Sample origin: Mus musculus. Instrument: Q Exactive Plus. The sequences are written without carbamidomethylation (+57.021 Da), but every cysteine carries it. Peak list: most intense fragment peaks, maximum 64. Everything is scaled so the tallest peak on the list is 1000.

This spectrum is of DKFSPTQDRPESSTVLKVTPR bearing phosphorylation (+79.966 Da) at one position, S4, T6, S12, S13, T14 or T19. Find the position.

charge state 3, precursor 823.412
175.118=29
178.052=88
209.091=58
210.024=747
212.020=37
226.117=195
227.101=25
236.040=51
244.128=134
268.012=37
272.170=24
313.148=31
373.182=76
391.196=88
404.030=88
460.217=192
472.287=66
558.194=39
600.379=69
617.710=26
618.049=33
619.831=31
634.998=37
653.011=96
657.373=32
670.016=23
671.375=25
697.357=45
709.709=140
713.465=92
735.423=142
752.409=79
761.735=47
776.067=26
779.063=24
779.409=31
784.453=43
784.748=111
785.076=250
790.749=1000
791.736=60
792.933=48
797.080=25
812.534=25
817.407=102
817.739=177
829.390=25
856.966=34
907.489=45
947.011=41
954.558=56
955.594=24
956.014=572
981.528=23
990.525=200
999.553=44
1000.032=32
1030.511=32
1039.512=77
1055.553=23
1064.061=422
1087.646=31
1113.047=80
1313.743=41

The modification sits at S4, so the peptide is DKFS(ph)PTQDRPESSTVLKVTPR. Localization to S4 is in line with b4 at 558.194, y16²⁺ at 907.489 and y17²⁺ at 956.014; localization to T6 is not. The evidence from y13²⁺ at 735.423, y14²⁺ at 792.933 and y17²⁺ at 956.014 fits S4 and not S12. ion(s): y13²⁺ at 735.423, y14²⁺ at 792.933 and y17²⁺ at 956.014 | fits: S4 | does not fit: S13.

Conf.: 99%
Assignments:
prec-H3PO4³⁺ 790.749
y17²⁺ 956.014
y19-H3PO4²⁺ 1064.061
y20³⁺ 785.076
y18-H3PO4²⁺ 990.525
b2-H2O 226.117
b4-H3PO4 460.217
prec-NH3³⁺ 817.739
y13²⁺ 735.423
b2 244.128
prec-H2O³⁺ 817.407
y6 713.465
b3 391.196
y19²⁺ 1113.047
y18²⁺ 1039.512
b3-H2O 373.182
y5 600.379
y4 472.287
y14²⁺ 792.933
y16²⁺ 907.489
y17-H2O²⁺ 947.011
y12 1313.743
b4 558.194
y15²⁺ 856.966
y18-H2O²⁺ 1030.511
y12²⁺ 657.373
y10 1087.646
y1 175.118
y7 812.534
b15-H3PO4²⁺ 829.390
b2-NH3 227.101
y2 272.170